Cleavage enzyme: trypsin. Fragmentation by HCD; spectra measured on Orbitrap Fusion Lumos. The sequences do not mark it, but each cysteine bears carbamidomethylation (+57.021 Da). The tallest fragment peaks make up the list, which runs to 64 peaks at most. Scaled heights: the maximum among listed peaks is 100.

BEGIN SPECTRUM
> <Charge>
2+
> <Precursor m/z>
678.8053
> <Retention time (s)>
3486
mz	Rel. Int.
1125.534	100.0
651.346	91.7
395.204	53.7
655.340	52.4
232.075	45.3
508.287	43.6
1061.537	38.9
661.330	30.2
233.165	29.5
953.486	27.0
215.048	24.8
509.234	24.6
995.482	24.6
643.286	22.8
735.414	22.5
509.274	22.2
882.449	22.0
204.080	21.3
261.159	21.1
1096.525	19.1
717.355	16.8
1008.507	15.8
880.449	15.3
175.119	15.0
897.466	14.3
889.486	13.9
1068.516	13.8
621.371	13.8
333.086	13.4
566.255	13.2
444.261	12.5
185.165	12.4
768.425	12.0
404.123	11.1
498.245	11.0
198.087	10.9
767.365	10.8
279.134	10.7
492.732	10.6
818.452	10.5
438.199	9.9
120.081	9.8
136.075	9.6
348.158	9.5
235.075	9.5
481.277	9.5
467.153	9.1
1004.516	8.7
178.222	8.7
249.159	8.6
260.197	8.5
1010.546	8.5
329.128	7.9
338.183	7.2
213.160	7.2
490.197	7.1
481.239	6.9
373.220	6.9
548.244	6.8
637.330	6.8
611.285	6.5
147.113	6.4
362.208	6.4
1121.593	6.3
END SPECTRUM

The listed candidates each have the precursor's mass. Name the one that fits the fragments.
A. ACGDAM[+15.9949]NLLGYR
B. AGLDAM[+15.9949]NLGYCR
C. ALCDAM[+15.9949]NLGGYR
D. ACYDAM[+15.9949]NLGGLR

(A)

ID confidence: near certain
Fragment annotation: imm Y at 136.075, y1+ at 175.119, a2+ at 204.080, b2+ at 232.075, internal-CGD at 333.086, y2+ at 338.183, y3+ at 395.204, b4+ at 404.123, y4+ at 508.287, y11-CH4SO++ at 611.285, y5+ at 621.371, y11++ at 643.286, y6+ at 735.414, y7-CH4SO+ at 818.452, y7+ at 882.449, y8-CH4SO+ at 889.486, y8+ at 953.486, y9-CH4SO+ at 1004.516, y10-CH4SO+ at 1061.537, y9+ at 1068.516, y10+ at 1125.534